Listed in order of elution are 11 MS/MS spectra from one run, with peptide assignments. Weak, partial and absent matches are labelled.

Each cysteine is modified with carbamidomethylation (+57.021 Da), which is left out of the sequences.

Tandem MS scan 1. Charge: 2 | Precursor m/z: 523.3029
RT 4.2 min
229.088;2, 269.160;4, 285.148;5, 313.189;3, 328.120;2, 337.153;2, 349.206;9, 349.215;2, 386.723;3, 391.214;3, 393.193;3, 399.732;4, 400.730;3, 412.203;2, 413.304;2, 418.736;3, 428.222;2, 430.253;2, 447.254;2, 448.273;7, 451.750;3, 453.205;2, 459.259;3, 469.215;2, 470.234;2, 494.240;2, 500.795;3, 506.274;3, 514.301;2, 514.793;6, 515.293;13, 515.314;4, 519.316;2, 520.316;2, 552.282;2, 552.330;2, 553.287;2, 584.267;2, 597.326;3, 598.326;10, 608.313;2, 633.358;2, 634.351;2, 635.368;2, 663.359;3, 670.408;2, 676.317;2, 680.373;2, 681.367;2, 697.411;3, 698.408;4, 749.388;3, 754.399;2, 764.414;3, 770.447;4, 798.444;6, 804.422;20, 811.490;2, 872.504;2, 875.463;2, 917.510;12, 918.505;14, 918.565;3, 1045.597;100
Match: KLGNNAVTTK
Probability correct: 99%
Precursor neutral mass: 1044.591 Da
Stretches of unproven order: G3-N4, T9-K10
Ions assigned:
| m/z | ion |
|---|---|
| 349.206 | y3 |
| 448.273 | y4 |
| 519.316 | y5 |
| 633.358 | y6 |
| 804.422 | y8 |
| 917.510 | y9 |
| 459.259 | y9(2+) |
| 598.326 | b6 |
| 697.411 | b7 |
| 798.444 | b8 |
| 399.732 | b8(2+) |
| 680.373 | b7-17 |
| 391.214 | b8-17(2+) |
| 514.301 | precursor-18(2+) |
| 514.793 | precursor-17(2+) |
| 1045.597 | precursor |

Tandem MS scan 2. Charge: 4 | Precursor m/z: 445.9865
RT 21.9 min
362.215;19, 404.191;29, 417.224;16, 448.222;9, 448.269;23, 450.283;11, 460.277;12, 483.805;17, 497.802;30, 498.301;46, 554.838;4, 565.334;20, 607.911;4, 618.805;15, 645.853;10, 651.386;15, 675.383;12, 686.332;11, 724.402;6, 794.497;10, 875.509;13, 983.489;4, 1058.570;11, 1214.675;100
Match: RPYKPRPVYGYNDR
Probability correct: 85%
Other contenders: another sequence or form - 15%
Precursor neutral mass: 1779.917 Da
Stretches of unproven order: R1-Y3, P5-P7, Y9-G10, N12-R14
Ions assigned:
| m/z | ion |
|---|---|
| 404.191 | y3 |
| 618.805 | y10(2+) |
| 417.224 | b3 |
| 448.269 | b7(2+) |
| 497.802 | b8(2+) |
| 1214.675 | b10 |
| 450.283 | int. PRPV |

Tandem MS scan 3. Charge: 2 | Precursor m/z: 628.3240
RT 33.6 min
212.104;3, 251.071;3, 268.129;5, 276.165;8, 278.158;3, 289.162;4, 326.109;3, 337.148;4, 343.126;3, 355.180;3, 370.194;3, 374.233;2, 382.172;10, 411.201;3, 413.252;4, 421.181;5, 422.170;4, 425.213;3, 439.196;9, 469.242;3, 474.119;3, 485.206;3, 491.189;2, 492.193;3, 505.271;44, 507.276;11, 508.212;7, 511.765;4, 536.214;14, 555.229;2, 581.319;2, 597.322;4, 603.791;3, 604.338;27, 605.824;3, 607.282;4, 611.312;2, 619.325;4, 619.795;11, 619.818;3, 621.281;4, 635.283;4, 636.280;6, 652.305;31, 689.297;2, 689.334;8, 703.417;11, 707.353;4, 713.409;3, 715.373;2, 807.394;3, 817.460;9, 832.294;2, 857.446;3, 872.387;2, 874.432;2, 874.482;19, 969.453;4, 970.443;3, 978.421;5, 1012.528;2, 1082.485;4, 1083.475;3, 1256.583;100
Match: IN[Ammonia-loss]GNGNVVTQTR
Probability correct: 60%
Other contenders: INGN[Ammonia-loss]GNVVTQTR - 10%; another sequence or form - 30%
Same sequence; the site is what is uncertain.
Precursor neutral mass: 1254.633 Da
Ions assigned for the leading candidate:
| m/z | ion |
|---|---|
| 276.165 | y2 |
| 505.271 | y4 |
| 604.338 | y5 |
| 703.417 | y6 |
| 817.460 | y7 |
| 874.482 | y8 |
| 268.129 | b3 |
| 382.172 | b4 |
| 439.196 | b5 |
| 652.305 | b7 |
| 857.446 | y8-17 |
| 421.181 | b5-18 |
| 422.170 | b5-17 |
| 536.214 | b6-17 |
| 635.283 | b7-17 |
| 411.201 | a5 |
| 619.325 | precursor-18(2+) |
| 619.818 | precursor-17(2+) |
| 326.109 | int. N[Ammonia-loss]GNG |

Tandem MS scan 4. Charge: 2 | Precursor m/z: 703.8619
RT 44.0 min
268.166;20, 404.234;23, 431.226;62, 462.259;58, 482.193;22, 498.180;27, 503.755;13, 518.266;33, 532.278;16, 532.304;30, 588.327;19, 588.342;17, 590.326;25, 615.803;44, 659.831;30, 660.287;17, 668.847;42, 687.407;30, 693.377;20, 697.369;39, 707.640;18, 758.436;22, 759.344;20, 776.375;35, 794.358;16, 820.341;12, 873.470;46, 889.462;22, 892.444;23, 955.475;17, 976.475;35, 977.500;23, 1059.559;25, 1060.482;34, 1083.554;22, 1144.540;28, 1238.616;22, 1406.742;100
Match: APVYSLDQADTVK
Probability correct: 99%
Precursor neutral mass: 1405.709 Da
Stretches of unproven order: A1-P2, D7-A9, T11-K13
Ions assigned:
| m/z | ion |
|---|---|
| 462.259 | y4 |
| 776.375 | y7 |
| 889.462 | y8 |
| 976.475 | y9 |
| 1238.616 | y11 |
| 268.166 | b3 |
| 431.226 | b4 |
| 518.266 | b5 |
| 1060.482 | b10 |
| 759.344 | y7-17 |
| 659.831 | y12-17(2+) |

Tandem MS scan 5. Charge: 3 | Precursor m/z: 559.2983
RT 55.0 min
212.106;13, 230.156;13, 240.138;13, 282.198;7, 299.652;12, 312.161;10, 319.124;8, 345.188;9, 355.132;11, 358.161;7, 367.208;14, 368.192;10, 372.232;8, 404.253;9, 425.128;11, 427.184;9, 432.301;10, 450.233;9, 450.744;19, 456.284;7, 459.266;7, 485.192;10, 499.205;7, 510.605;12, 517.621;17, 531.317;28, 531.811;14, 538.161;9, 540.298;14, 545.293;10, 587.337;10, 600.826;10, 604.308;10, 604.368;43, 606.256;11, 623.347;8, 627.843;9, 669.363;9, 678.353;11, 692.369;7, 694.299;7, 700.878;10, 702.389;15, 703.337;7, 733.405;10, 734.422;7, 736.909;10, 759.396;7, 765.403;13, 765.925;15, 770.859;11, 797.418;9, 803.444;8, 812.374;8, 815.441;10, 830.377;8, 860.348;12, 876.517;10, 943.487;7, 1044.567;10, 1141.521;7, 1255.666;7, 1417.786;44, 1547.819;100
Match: GAEN[Deamidated]LEKSLESLKEK
Probability correct: 85%
Other contenders: another sequence or form - 15%
Precursor neutral mass: 1674.873 Da
Stretches of unproven order: G1-A2, E3-E6, K7-S8, S11-L12
Ions assigned:
| m/z | ion |
|---|---|
| 404.253 | y3 |
| 604.368 | y5 |
| 733.405 | y6 |
| 367.208 | y6(2+) |
| 531.317 | y9(2+) |
| 1547.819 | y13 |
| 830.377 | b8 |
| 943.487 | b9 |
| 700.878 | b13(2+) |
| 765.403 | b14(2+) |
| 587.337 | y5-17 |
| 355.132 | b4-18 |
| 812.374 | b8-18 |
| 1141.521 | b11-18 |
| 358.161 | int. EN[Deamidated]L |

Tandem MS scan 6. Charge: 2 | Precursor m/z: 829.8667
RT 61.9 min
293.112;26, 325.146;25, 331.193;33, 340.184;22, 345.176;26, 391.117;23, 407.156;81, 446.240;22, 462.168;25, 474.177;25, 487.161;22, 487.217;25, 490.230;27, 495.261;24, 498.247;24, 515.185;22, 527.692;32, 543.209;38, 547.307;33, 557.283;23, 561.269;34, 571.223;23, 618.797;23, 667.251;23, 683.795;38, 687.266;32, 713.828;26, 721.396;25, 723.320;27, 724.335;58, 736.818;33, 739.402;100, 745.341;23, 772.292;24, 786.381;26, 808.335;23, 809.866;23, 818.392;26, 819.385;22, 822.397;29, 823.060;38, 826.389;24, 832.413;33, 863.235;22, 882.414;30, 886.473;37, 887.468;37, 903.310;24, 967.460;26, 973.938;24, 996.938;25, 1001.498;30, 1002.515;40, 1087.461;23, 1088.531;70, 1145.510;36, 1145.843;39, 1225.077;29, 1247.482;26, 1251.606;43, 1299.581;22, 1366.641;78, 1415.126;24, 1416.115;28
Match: YEN[Deamidated]YSDFGSTVTFK
Probability correct: 80%
Other contenders: YENYSDFGSTVTFK isolated at M+1 - 10%
The 1 Da shift has two readings: isotope or deamidation.
Precursor neutral mass: 1657.719 Da
Ions assigned for the leading candidate:
| m/z | ion |
|---|---|
| 739.402 | y7 |
| 886.473 | y8 |
| 1001.498 | y9 |
| 1088.531 | y10 |
| 1251.606 | y11 |
| 293.112 | b2 |
| 721.396 | y7-18 |
| 391.117 | b3-17 |
| 903.310 | b7-17 |
| 1247.482 | b11-17 |
| 345.176 | int. GSTV |
| 407.156 | int. SDFG |

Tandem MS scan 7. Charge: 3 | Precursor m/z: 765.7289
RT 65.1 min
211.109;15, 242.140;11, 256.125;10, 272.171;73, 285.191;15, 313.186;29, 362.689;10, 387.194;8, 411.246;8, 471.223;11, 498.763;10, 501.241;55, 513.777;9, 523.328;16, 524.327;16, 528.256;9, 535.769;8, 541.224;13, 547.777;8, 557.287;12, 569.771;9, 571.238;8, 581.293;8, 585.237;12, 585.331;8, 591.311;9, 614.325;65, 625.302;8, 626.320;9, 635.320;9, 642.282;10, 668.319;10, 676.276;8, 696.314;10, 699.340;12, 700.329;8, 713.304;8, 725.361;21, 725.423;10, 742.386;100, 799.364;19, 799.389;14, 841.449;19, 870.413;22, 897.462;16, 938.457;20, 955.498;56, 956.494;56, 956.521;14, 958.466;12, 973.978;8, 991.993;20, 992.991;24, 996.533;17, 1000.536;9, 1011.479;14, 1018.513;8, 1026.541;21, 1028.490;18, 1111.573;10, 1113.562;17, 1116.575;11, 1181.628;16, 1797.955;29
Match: AGIAPLTTDGVN[Deamidated]ASAGGVQINDPR
Probability correct: 50%
Other contenders: AGIAPLTTDGVNASAGGVQINDPR isolated at M+1 - 45%
The 1 Da shift has two readings: isotope or deamidation.
Precursor neutral mass: 2294.165 Da
Ions assigned for the leading candidate:
| m/z | ion |
|---|---|
| 272.171 | y2 |
| 387.194 | y3 |
| 501.241 | y4 |
| 614.325 | y5 |
| 742.386 | y6 |
| 841.449 | y7 |
| 955.498 | y9 |
| 1026.541 | y10 |
| 513.777 | y10(2+) |
| 1113.562 | y11 |
| 557.287 | y11(2+) |
| 991.993 | y20(2+) |
| 313.186 | b4 |
| 523.328 | b6 |
| 725.423 | b8 |
| 897.462 | b10 |
| 996.533 | b11 |
| 1111.573 | b12 |
| 725.361 | y6-17 |
| 362.689 | y6-18(2+) |
| 938.457 | y9-17 |
| 1018.513 | y21-18(2+) |
| 285.191 | a4 |
| 471.223 | int. QIND |
| 956.494 | y9 iso1 |

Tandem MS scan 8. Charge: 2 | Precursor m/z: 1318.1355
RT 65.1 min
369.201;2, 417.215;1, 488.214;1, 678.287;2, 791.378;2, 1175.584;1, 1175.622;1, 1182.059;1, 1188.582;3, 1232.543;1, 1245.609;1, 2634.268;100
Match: VKPVVVSMGN[Deamidated]YAASGGYYIACNADK
Probability correct: 40%
Other contenders: VKPVVVSMGNYAASGGYYIACNADK isolated at M+1 - 5%; another sequence or form - 55%
The 1 Da shift has two readings: isotope or deamidation.
Precursor neutral mass: 2634.256 Da
Ions assigned for the leading candidate:
| m/z | ion |
|---|---|
| 678.287 | y6 |
| 791.378 | y7 |
| 1175.622 | b11 |

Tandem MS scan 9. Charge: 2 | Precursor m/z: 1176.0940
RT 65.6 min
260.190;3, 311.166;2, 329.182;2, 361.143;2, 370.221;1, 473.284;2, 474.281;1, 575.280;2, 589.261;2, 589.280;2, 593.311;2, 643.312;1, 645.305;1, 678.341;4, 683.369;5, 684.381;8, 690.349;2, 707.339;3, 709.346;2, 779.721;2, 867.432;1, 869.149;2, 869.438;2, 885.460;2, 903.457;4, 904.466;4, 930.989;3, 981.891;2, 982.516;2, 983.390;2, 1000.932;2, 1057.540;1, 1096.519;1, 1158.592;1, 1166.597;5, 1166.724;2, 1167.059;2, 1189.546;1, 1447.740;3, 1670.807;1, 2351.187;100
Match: NYTIGGTPVPGQSPN[Deamidated]AIPNPDLK
Probability correct: 85%
Other contenders: another sequence or form - 15%
Precursor neutral mass: 2350.173 Da
Stretches of unproven order: N1-T7, P8-V9, P10-G11, S13-P14, N15-I17, P18-K23
Ions assigned:
| m/z | ion |
|---|---|
| 683.369 | y6 |
| 982.516 | y9 |
| 1166.597 | y11 |
| 707.339 | b7 |
| 903.457 | b9 |
| 1057.540 | b11 |
| 589.261 | b6-17 |
| 885.460 | b9-18 |
| 2351.187 | precursor |
| 904.466 | b9 iso1 |

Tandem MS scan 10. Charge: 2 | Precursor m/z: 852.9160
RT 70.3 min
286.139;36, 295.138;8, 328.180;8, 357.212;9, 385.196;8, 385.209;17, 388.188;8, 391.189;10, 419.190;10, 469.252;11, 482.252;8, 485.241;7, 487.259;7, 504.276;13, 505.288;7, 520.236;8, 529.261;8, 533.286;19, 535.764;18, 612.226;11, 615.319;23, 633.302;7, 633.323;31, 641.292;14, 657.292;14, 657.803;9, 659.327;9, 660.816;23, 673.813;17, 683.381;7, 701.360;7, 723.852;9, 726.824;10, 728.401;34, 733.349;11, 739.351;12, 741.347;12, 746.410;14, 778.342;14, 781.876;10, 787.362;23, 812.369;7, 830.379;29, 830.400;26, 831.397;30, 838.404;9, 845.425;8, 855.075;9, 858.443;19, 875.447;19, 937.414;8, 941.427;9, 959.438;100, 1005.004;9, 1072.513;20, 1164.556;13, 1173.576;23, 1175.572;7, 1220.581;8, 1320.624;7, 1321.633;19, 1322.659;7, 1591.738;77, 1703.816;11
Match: GDIVFTIEPADEVDGK
Probability correct: 90%
Precursor neutral mass: 1703.817 Da
Stretches of unproven order: G1-I3, A10-K16
Ions assigned:
| m/z | ion |
|---|---|
| 733.349 | y7 |
| 830.379 | y8 |
| 959.438 | y9 |
| 1072.513 | y10 |
| 1173.576 | y11 |
| 1320.624 | y12 |
| 660.816 | y12(2+) |
| 286.139 | b3 |
| 385.209 | b4 |
| 633.323 | b6 |
| 746.410 | b7 |
| 875.447 | b8 |
| 529.261 | y5-18 |
| 812.369 | y8-18 |
| 941.427 | y9-18 |
| 701.360 | y13-18(2+) |
| 615.319 | b6-18 |
| 728.401 | b7-18 |
| 357.212 | a4 |

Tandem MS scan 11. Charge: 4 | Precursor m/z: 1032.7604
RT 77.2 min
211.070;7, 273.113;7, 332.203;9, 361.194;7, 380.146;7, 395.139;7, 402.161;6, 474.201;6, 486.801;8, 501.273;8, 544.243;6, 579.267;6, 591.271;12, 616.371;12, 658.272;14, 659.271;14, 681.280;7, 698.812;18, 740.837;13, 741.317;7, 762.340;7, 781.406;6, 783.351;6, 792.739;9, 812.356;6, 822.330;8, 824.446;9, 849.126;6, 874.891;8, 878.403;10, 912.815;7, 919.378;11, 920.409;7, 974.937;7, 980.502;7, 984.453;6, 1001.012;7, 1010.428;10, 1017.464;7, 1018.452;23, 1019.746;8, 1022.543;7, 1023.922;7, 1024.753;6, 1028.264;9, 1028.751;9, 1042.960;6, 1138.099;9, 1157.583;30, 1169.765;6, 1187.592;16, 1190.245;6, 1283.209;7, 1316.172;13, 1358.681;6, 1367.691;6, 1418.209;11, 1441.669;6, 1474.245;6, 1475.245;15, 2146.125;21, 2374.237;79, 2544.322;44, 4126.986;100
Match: TGAGN[Deamidated]AADPYVYNTTSGITQTSSINSHDWFGALINLNKK
Probability correct: 85%
Other contenders: another sequence or form - 15%
Precursor neutral mass: 4127.012 Da
Stretches of unproven order: T1-N5, P9-Y10, N13-T15, G17-I18, T19-T21, S22-I34, N35-K39
Ions assigned:
| m/z | ion |
|---|---|
| 616.371 | y5 |
| 1022.543 | y18(2+) |
| 2374.237 | y21 |
| 1187.592 | y21(2+) |
| 2544.322 | y23 |
| 1316.172 | y24(2+) |
| 1474.245 | y27(2+) |
| 402.161 | b5 |
| 544.243 | b7 |
| 659.271 | b8 |
| 919.378 | b10 |
| 1018.452 | b11 |
| 1028.264 | precursor-18(4+) |

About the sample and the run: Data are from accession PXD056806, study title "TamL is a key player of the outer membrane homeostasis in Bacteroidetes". The sample was taken from Flavobacterium johnsoniae. The study asks what the TamA-like lipoprotein TamL does in the Bacteroidota Flavobacterium johnsoniae, using an IPTG-controlled TamL depletion strain. Cells were grown with IPTG (TamL expressed) or without it (TamL depleted), and outer membrane fractions and outer membrane vesicles were compared by label-free proteomics, with lipidomics and pull-downs as further analyses. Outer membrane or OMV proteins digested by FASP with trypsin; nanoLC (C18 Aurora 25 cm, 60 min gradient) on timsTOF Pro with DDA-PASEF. Sample conditions: medium: CYE medium. Enzymatic digestion was performed using trypsin. MS/MS acquired on timsTOF Pro.